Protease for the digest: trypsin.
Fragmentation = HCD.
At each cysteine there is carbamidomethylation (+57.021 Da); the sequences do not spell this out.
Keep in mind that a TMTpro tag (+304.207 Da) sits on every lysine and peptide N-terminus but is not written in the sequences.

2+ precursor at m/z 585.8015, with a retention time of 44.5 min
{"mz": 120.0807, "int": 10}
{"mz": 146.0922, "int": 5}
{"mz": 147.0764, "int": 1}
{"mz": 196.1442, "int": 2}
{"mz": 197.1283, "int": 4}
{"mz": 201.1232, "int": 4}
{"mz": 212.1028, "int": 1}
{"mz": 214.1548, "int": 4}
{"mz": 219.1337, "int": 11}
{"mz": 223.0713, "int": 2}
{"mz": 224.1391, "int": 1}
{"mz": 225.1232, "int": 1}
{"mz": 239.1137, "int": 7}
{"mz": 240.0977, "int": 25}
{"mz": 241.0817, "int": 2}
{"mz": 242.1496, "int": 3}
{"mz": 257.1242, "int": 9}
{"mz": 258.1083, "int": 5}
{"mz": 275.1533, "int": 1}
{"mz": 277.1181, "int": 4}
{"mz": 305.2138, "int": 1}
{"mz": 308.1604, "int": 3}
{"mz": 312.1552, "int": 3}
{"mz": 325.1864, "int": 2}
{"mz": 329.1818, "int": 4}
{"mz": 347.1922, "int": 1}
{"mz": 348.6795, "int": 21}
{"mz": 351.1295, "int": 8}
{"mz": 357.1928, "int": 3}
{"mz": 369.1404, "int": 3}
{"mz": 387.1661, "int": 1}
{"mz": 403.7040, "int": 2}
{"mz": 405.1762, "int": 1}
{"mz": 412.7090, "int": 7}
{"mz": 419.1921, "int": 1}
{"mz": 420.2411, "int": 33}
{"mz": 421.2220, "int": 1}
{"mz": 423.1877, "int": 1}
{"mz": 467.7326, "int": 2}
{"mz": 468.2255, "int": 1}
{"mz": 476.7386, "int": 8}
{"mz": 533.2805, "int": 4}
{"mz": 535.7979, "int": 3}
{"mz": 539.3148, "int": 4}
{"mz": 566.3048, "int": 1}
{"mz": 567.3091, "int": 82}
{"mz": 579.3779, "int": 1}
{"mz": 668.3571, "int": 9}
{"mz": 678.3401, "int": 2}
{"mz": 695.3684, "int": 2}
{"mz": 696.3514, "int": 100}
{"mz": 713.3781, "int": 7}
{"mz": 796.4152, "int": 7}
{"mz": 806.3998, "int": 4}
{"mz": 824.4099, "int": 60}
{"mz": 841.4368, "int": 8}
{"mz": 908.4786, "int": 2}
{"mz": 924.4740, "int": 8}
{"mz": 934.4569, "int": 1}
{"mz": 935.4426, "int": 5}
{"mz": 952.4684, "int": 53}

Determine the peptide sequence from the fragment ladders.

Neutral precursor mass: 1169.588 Da, from m/z 585.8015 at charge 2+.

b ions, from the N-terminus, starting at a proton (1.007):
b1 420.2411: +419.2338 = D with the terminal +304.21
b2 567.3091: +147.0680 = F
b3 696.3514: +129.0423 = E
b4 824.4099: +128.0585 = Q
b5 952.4684: +128.0585 = Q
Remaining mass between the last b ion and MH+ - H2O: 200.12 = a gap, perhaps L/I + S, or T + V

Combined: DFEQQ[200.12]. These steps give only the mass of each gap.

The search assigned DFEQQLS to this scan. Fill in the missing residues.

200.12 = LS (calculated 200.116)
Peptide mass: 1169.589 Da (calculated).

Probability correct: 98%
Peak assignments: imm. F (120.0807), y2-18 (201.1232), QL-28 internal (214.1548), y2 (219.1337), EQ-18 internal (240.0977), QL internal (242.1496), QQ internal (257.1242), EQ internal (258.1083), FE internal (277.1181), whole tag (305.2138), y3-18 (329.1818), y3 (347.1922), FEQ-18 internal (387.1661), FEQ internal (405.1762), b1 (420.2411), a2 (539.3148), b2 (567.3091), a3 (668.3571), b3-18 (678.3401), b3 (696.3514), a4 (796.4152), b4-18 (806.3998), b4 (824.4099), a5 (924.4740), b5-18 (934.4569), b5-17 (935.4426), b5 (952.4684)